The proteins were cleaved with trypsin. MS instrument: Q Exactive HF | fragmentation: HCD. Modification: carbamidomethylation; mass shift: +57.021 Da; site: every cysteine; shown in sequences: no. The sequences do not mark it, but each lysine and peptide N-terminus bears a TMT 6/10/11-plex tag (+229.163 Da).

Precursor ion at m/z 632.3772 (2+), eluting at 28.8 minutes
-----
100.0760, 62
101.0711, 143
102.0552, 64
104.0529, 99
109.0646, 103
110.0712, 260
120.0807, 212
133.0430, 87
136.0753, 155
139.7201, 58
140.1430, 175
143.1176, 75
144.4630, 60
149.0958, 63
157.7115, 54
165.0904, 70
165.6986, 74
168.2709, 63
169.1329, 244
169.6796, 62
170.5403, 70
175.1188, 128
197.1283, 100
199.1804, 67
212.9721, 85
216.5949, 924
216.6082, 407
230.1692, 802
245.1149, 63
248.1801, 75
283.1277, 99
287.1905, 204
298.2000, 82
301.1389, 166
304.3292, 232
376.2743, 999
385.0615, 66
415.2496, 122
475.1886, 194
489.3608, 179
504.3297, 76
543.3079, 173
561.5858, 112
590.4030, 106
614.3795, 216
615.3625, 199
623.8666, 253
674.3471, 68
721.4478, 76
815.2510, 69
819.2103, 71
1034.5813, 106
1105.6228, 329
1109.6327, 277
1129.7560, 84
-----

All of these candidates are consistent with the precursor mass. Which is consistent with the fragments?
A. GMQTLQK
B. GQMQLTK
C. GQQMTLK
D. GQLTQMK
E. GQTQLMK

C, GQQMTLK. Matched b and y ion counts: 3 for A, 5 for B, 8 for C, 3 for D and 3 for E.

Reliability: confident
Ion assignments: {"376.2743": "y1", "230.1692": "whole tag", "623.8666": "p-NH3++", "287.1905": "b1", "489.3608": "y2", "543.3079": "b3", "101.0711": "Imm-Q", "415.2496": "b2", "590.4030": "y3", "104.0529": "Imm-M", "721.4478": "y4", "674.3471": "b4"}